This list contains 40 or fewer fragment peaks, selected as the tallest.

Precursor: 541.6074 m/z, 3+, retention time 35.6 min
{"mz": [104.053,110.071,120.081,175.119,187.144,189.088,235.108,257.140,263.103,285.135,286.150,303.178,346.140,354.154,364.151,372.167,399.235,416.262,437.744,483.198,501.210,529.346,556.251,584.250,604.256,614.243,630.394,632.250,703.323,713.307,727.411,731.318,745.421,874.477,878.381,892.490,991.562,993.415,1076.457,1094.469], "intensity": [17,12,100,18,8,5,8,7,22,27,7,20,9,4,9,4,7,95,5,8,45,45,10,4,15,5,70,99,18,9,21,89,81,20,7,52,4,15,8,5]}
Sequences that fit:
#1 HFSEMVFDTIIQR (99%)
Modifications: none
Monoisotopic mass: 1621.7923 Da
Precursor mass error: +5.0 ppm
Bond coverage: 11 of 12
Species: Cellulophaga lytica
Residues the ladder does not order: H1-F2
Peak assignments:
Imm-M 104.053
Imm-H 110.071
Imm-F 120.081
y(1)+ 175.119
int(FS) 235.108
a(2)+ 257.140
int(FD) 263.103
b(2)+ 285.135
y(2)-NH3+ 286.150
y(2)+ 303.178
int(FSE-H2O) 346.140
b(3)-H2O+ 354.154
int(FSE) 364.151
b(3)+ 372.167
y(3)-NH3+ 399.235
y(3)+ 416.262
y(7)-H2O++ 437.744
b(4)-H2O+ 483.198
b(4)+ 501.210
y(4)+ 529.346
a(5)+ 604.256
b(5)-H2O+ 614.243
y(5)+ 630.394
b(5)+ 632.250
a(6)+ 703.323
b(6)-H2O+ 713.307
y(6)-H2O+ 727.411
b(6)+ 731.318
y(6)+ 745.421
y(7)-H2O+ 874.477
b(7)+ 878.381
y(7)+ 892.490
y(8)+ 991.562
b(8)+ 993.415
b(9)-H2O+ 1076.457
b(9)+ 1094.469

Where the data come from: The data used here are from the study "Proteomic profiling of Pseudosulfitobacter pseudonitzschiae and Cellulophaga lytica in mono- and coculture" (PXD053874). Species in the dataset: Cellulophaga lytica and Pseudosulfitobacter pseudonitzschiae. Cells harvested from RMAR agar plates, lysed in SDS/DTT buffer by sonication, digested using protein aggregation capture on microparticles; nano-LC (nLC1000) Orbitrap Exploris 480 data-dependent MS/MS, label-free quantification with MaxQuant. Recorded for this sample: material: cells from agar colonies; medium: RMAR agar (1.2% agar). The proteins were cleaved with trypsin. Fragmentation by HCD; spectra measured on Orbitrap Exploris 480.